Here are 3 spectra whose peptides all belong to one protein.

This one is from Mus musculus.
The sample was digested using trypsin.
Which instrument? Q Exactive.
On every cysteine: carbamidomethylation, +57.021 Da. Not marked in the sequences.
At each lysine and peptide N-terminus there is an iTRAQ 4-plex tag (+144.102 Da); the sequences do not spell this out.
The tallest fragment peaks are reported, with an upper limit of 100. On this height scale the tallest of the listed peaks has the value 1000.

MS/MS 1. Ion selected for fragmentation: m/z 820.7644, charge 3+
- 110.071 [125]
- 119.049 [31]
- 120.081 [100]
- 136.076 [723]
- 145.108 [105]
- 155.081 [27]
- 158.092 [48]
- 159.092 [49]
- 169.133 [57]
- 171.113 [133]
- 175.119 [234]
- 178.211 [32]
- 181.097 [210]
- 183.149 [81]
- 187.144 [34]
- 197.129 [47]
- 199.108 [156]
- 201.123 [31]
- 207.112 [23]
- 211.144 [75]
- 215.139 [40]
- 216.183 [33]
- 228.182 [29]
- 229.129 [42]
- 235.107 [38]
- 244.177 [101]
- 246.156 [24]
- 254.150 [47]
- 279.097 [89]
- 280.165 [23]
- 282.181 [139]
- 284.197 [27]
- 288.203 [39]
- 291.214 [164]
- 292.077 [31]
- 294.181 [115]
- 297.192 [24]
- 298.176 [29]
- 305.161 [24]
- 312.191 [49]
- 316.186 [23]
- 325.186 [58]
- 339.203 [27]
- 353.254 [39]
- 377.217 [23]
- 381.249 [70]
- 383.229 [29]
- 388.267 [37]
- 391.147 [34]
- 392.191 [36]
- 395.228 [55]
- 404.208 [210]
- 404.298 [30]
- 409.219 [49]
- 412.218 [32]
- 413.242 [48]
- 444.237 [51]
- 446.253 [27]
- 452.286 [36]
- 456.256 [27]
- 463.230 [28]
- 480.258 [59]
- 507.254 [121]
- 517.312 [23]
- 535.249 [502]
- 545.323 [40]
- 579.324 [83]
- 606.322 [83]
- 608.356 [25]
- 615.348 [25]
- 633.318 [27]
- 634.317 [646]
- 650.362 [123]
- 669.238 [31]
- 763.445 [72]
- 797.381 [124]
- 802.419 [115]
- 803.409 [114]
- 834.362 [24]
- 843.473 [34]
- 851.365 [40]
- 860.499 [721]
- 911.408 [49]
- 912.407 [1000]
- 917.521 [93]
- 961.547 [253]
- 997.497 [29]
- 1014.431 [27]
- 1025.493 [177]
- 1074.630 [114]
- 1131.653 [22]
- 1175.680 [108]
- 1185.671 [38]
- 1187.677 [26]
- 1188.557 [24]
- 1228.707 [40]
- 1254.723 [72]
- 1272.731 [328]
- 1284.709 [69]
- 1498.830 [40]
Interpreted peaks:
| m/z | ion |
|---|---|
| 175.119 | y1 +R |
| 246.156 | y2 +A |
| 409.219 | y3 +Y |
| 480.258 | y4 +A |
| 579.324 | y5 +V |
| 650.362 | y6 +A |
| 763.445 | y7 +L |
| 860.499 | y8 +P |
| 961.547 | y9 +T |
| 1074.630 | y10 +L |
| 1175.680 | y11 +T |
| 1272.731 | y12 +P |
| 244.177 | b1 +V |
| 404.208 | b2 +C |
| 535.249 | b3 +M |
| 634.317 | b4 +V |
| 797.381 | b5 +Y |
| 912.407 | b6 +D |
| 1025.493 | b7 +L |
| 1188.557 | b8 +Y |
| 158.092 | y1-NH3 |
| 229.129 | y2-NH3 |
| 392.191 | y3-NH3 |
| 463.230 | y4-NH3 |
| 843.473 | y8-NH3 |
| 1254.723 | y12-H2O |
| 216.183 | a1 |
| 507.254 | a3 |
| 606.322 | a4 |
| 997.497 | a7 |
| 171.113 | internal AV |
| 181.097 | internal PT-H2O |
| 183.149 | internal PL-CO |
| 187.144 | internal TL-CO |
| 197.129 | internal TL-H2O |
| 199.108 | internal PT |
| 207.112 | internal AY-CO |
| 211.144 | internal PL |
| 215.139 | internal TL |
| 235.107 | internal AY |
| 279.097 | internal YD |
| 282.181 | internal PLA |
| 284.197 | internal LAV |
| 292.077 | internal CM |
| 294.181 | internal PTL-H2O |
| 298.176 | internal TLT-H2O |
| 312.191 | internal PTL |
| 316.186 | internal TLT |
| 381.249 | internal PLAV |
| 383.229 | internal TPLA |
| 391.147 | internal CMV |
| 413.242 | internal PTLT |
| 452.286 | internal PLAVA |
| 615.348 | internal PLAVAY |
| 136.076 | imm. Y |
| 145.108 | cleaved tag |
Best match: VCMVYDLYPTLTPLAVAYAR [0.99]

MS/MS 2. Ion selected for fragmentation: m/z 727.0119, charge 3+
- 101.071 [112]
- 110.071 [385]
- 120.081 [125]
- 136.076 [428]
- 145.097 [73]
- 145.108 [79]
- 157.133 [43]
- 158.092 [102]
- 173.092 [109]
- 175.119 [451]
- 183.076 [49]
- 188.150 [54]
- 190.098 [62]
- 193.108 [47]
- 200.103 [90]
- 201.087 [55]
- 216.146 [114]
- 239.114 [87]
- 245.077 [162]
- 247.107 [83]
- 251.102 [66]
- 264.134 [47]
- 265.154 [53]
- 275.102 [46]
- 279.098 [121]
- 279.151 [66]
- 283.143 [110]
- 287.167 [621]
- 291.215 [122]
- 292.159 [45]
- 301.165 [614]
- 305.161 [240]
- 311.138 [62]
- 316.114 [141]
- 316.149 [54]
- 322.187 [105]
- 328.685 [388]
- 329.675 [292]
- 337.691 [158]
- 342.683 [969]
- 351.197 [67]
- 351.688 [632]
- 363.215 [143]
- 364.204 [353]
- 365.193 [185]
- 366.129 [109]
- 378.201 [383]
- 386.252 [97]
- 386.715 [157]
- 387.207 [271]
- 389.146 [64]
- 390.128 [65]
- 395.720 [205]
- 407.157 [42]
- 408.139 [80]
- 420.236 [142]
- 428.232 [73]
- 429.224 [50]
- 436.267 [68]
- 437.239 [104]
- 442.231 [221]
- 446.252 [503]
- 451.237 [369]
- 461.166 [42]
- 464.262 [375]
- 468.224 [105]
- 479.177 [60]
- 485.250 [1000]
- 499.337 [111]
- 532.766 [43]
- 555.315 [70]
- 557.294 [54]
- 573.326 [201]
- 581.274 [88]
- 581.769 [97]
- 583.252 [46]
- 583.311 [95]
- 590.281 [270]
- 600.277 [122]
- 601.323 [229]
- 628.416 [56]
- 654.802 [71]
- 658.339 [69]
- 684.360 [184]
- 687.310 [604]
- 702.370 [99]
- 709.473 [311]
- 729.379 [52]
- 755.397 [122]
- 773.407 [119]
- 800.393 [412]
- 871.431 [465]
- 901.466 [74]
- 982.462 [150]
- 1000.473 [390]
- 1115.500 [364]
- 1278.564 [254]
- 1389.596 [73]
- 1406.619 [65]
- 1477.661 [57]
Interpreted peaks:
| m/z | ion |
|---|---|
| 175.119 | y1 +R |
| 322.187 | y2 +F |
| 485.250 | y3 +Y |
| 600.277 | y4 +D |
| 687.310 | y5 +S |
| 800.393 | y6 +I |
| 871.431 | y7 +A |
| 1000.473 | y8 +E |
| 1115.500 | y9 +D |
| 1278.564 | y10 +Y |
| 1406.619 | y11 +Q |
| 1477.661 | y12 +A |
| 216.146 | b1 +A |
| 363.215 | b2 +F |
| 464.262 | b3 +T |
| 601.323 | b4 +H |
| 301.165 | b4^2 |
| 702.370 | b5 +T |
| 351.688 | b5^2 |
| 773.407 | b6 +A |
| 387.207 | b6^2 |
| 901.466 | b7 +Q |
| 451.237 | b7^2 |
| 532.766 | b8^2 +Y |
| 590.281 | b9^2 +D |
| 654.802 | b10^2 +E |
| 158.092 | y1-NH3 |
| 305.161 | y2-NH3 |
| 468.224 | y3-NH3 |
| 583.252 | y4-NH3 |
| 1389.596 | y11-NH3 |
| 446.252 | b3-H2O |
| 583.311 | b4-H2O |
| 292.159 | b4-H2O^2 |
| 684.360 | b5-H2O |
| 342.683 | b5-H2O^2 |
| 755.397 | b6-H2O |
| 378.201 | b6-H2O^2 |
| 442.231 | b7-H2O^2 |
| 581.274 | b9-H2O^2 |
| 581.769 | b9-NH3^2 |
| 188.150 | a1 |
| 436.267 | a3 |
| 573.326 | a4 |
| 145.097 | internal TA-CO |
| 173.092 | internal TA |
| 183.076 | internal EA-H2O |
| 200.103 | internal AQ |
| 201.087 | internal EA |
| 239.114 | internal TH |
| 245.077 | internal DE |
| 251.102 | internal YD-CO |
| 279.098 | internal YD |
| 283.143 | internal YF-CO |
| 311.138 | internal YF |
| 316.114 | internal DEA |
| 316.149 | internal ISD |
| 366.129 | internal SDY |
| 390.128 | internal YDE-H2O |
| 407.157 | internal QYD |
| 408.139 | internal YDE |
| 479.177 | internal YDEA |
| 101.071 | imm. Q |
| 110.071 | imm. H |
| 120.081 | imm. F |
| 136.076 | imm. Y |
| 145.108 | cleaved tag |
Best match: AFTHTAQYDEAISDYFR [0.99]

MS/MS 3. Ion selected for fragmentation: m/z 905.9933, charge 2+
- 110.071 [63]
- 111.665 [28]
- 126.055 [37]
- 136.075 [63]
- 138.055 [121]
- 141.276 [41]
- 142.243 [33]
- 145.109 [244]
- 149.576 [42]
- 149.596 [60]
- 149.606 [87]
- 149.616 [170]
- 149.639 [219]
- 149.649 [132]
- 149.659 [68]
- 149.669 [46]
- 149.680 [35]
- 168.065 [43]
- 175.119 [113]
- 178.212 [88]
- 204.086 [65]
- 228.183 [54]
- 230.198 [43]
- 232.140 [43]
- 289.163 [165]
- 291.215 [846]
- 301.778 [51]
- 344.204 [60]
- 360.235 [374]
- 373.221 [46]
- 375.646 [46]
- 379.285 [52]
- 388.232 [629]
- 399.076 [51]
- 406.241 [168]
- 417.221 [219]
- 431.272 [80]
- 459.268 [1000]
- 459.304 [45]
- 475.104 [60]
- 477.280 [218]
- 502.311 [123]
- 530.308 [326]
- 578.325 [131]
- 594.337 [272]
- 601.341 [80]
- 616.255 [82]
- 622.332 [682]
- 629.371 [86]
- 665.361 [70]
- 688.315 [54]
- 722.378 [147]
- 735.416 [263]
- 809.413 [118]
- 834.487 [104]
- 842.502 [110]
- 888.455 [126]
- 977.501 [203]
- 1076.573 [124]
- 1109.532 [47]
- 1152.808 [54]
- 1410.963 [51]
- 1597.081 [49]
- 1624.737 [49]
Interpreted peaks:
| m/z | ion |
|---|---|
| 291.215 | y1 +K |
| 406.241 | y2 +D |
| 477.280 | y3 +A |
| 578.325 | y4 +T |
| 665.361 | y5 +S |
| 722.378 | y6 +G |
| 809.413 | y7 +S |
| 977.501 | y9 +AP |
| 1076.573 | y10 +V |
| 232.140 | b1 +S |
| 289.163 | b2 +G |
| 388.232 | b3 +V |
| 459.268 | b4 +A |
| 622.332 | b5 +Y |
| 735.416 | b6 +I |
| 834.487 | b7 +V |
| 888.455 | y8-H2O |
| 360.235 | a3 |
| 431.272 | a4 |
| 594.337 | a5 |
| 136.075 | imm. Y |
| 145.109 | cleaved tag |
Best match: SGVAYIVAPSGSTADK [0.99]

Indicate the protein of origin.
Bifunctional purine biosynthesis protein ATIC (Atic, Q9CWJ9).

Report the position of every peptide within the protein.
AFTHTAQYDEAISDYFR (178-194), VCMVYDLYPTLTPLAVAYAR (286-305), SGVAYIVAPSGSTADK (554-569).

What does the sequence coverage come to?
In residues: 53 of 592, or 9%.